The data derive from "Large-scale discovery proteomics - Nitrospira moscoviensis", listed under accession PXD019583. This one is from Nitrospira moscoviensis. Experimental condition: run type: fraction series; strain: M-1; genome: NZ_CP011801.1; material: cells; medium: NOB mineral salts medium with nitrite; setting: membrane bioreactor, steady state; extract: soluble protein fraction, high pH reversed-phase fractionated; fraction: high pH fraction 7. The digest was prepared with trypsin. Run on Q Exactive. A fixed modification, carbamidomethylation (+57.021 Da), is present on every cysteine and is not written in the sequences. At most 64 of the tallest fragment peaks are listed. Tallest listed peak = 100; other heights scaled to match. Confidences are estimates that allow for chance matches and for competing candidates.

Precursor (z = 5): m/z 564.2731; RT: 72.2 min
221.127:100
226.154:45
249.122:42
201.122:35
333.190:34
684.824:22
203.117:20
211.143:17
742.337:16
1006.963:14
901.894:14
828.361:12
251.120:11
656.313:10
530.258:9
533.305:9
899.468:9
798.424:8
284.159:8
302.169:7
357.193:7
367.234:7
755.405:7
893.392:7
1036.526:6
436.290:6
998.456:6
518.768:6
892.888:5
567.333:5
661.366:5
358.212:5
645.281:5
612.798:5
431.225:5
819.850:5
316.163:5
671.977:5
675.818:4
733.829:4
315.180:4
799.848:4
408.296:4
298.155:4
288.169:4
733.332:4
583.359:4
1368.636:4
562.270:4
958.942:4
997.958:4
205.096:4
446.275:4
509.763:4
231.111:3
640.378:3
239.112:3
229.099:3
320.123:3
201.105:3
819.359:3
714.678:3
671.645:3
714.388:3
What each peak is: 221.127 (internal-TF-CO) | 226.154 (internal-PK) | 249.122 (internal-TF) | 201.122 (b2) | 333.190 (y2) | 684.824 (y12²⁺) | 211.143 (internal-PI) | 742.337 (y13²⁺) | 1006.963 (y18²⁺) | 901.894 (y16²⁺) | 828.361 (y15²⁺) | 656.313 (y11²⁺) | 530.258 (internal-PIFGD) | 533.305 (y4) | 899.468 (y7) | 798.424 (y6) | 284.159 (b3-H2O) | 302.169 (b3) | 357.193 (internal-MPK) | 893.392 (y16-H2O²⁺ 13C) | 1036.526 (y8) | 436.290 (internal-PKPI) | 998.456 (y18-NH3²⁺) | 518.768 (y8²⁺) | 892.888 (y16-H2O²⁺) | 661.366 (y5) | 358.212 (internal-PIF) | 645.281 (internal-PIFGDN(+0.98)) | 612.798 (y10²⁺) | 431.225 (b4-H2O) | 819.850 (y15-NH3²⁺) | 316.163 (y2-NH3) | 671.977 (y18³⁺ 13C) | 675.818 (y12-H2O²⁺) | 733.829 (y13-NH3²⁺) | 315.180 (y2-H2O) | 799.848 (y14²⁺) | 733.332 (y13-H2O²⁺) | 583.359 (internal-PKPIF) | 1368.636 (y12) | 562.270 (b5-H2O) | 997.958 (y18-H2O²⁺) | 205.096 (internal-FG) | 446.275 (y3) | 509.763 (y8-H2O²⁺) | 231.111 (internal-TF-H2O) | 640.378 (internal-PKPIFG) | 239.112 (internal-HT) | 229.099 (internal-MP) | 320.123 (internal-FGD) | 201.105 (internal-MP-CO) | 819.359 (y15-H2O²⁺) | 671.645 (y18³⁺)
Shortlist:
1) TVTFMPKPIFGDN(+0.98)GSGMHTHQSIWK (0.99)
PTMs: deamidation on N13; Elemental formula: C127H189N33O36S2; Monoisotopic mass: 2816.3414 Da; Explained intensity: 89%; Bonds covered: 17 of 24; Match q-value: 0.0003; Protein match: Glutamine synthetase (glnA, A0A0K2G9R8); Precursor neutral mass: 2816.329 Da